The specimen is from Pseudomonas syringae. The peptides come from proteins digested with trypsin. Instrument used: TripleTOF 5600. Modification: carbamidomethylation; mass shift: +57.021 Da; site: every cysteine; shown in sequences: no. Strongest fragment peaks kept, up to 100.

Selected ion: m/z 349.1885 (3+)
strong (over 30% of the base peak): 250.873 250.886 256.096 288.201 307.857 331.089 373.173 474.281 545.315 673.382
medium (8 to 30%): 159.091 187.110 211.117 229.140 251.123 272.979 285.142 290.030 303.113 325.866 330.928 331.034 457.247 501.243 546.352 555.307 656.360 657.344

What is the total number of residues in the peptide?
Peptide length = 9 residues.

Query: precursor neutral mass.
1044.544 Da, obtained as 3 × (m/z − 1.00728).

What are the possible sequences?
GTDVQAWIR (high)

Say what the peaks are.
- y4, 545.315
- y2, 288.201
- y3, 474.281
- y5, 673.382
- b3-H2O, 256.096
- b4, 373.173
- y5-NH3, 656.360
- y3-NH3, 457.247
- imm W, 159.091